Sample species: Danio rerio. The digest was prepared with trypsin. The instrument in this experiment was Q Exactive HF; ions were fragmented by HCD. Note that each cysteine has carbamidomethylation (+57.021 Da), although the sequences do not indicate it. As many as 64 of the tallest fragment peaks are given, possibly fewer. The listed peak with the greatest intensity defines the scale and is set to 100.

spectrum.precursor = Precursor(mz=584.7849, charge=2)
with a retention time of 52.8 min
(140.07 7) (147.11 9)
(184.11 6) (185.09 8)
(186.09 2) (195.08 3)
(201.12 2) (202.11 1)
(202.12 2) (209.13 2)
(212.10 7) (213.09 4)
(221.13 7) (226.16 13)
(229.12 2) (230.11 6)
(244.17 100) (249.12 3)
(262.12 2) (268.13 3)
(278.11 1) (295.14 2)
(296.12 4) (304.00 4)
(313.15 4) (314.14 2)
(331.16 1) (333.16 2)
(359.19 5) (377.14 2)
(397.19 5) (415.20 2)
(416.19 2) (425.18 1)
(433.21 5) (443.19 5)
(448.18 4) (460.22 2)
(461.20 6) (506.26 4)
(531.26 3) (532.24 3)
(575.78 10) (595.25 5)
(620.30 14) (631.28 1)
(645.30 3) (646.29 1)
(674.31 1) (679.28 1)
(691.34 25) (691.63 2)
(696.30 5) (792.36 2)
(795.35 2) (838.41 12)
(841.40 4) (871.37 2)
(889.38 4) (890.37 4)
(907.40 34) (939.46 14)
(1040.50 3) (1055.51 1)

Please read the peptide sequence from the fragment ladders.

The neutral mass of the precursor (m/z 584.7849, 2+) is 1167.555 Da.

y ions in order from the C-terminus, measured from water plus a proton (19.018):
y1 147.11: +128.09 = K
y2 244.17: +97.06 = P
y3 359.19: +115.02 = D
y4 506.26: +147.07 = F
y5 620.30: +114.04 = N
y6 691.34: +71.04 = A
y7 838.41: +147.07 = F
y8 939.46: +101.05 = T
y9 1040.50: +101.04 = T
What remains between the final y ion and the whole peptide (MH+)? 128.06 = Q

b series, N-terminal residue first, counted from a proton (1.007):
b2 230.11: +229.10 = possibly Q + T (order not shown)
b3 331.16: +101.05 = T

The peptide comes out as QTTFANFDPK, calculated mass 1167.556 Da.

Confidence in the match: confident
Peak identities:
y1 147.11
internal-AN 186.09
b2-18 212.10
b2-17 213.09
internal-TF-28 221.13
y2-18 226.16
b2 230.11
y2 244.17
internal-TF 249.12
internal-NF 262.12
b3-18 313.15
b3-17 314.14
b3 331.16
y3 359.19
internal-NFD 377.14
internal-ANFD 448.18
b4-18 460.22
b4-17 461.20
y4 506.26
b5-18 531.26
b5-17 532.24
parent-18^2+ 575.78
y5 620.30
b6-18 645.30
y6-17 674.31
y6 691.34
b7-18 792.36
y7 838.41
b8-18 907.40
y8 939.46
y9 1040.50